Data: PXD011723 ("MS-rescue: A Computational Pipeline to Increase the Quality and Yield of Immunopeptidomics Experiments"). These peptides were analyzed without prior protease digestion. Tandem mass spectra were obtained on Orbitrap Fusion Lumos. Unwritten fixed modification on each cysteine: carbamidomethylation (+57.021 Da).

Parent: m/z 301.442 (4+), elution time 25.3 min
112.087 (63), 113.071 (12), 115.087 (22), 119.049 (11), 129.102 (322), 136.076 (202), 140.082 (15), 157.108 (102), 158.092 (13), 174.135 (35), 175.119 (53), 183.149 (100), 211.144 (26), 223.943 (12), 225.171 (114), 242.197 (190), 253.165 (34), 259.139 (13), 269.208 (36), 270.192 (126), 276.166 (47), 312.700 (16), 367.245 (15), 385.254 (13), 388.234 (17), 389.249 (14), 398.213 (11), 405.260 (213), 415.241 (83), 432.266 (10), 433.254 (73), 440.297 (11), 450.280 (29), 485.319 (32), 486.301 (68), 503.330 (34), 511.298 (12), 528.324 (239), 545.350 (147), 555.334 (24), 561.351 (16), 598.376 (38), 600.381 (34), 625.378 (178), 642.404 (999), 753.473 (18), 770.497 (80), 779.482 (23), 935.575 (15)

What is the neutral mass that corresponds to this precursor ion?
M = (m/z − 1.00728) × 4 = 1201.739 Da.

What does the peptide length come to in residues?
It has 9 residues.

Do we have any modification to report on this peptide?
No reportable modification.

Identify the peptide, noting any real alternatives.
  RIYKPLRTR, probability 99%

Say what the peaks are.
y1 175.119, y2 276.166, y3 432.266, y4 545.350, y5 642.404, y6 770.497, b2 270.192, b3 433.254, b4 561.351, y1-H2O 157.108, y1-NH3 158.092, y2-NH3 259.139, y4-NH3 528.324, y5-NH3 625.378, y5-H2O++ 312.700, b2-NH3 253.165, b3-H2O 415.241, b6-H2O 753.473, a2 242.197, a3 405.260, int PL-CO 183.149, int PL 211.144, int PLR 367.245, imm(R-NH3) 112.087, imm(Y) 136.076

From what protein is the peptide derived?
Ribosome biogenesis protein BOP1 (BOP1, Q14137), residues 158 to 166.

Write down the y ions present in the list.
y1, y2, y3, y4, y5 and y6.

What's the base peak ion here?
Identity of m/z 642.404: y5 - the last 5 residues (PLRTR), charge 1+.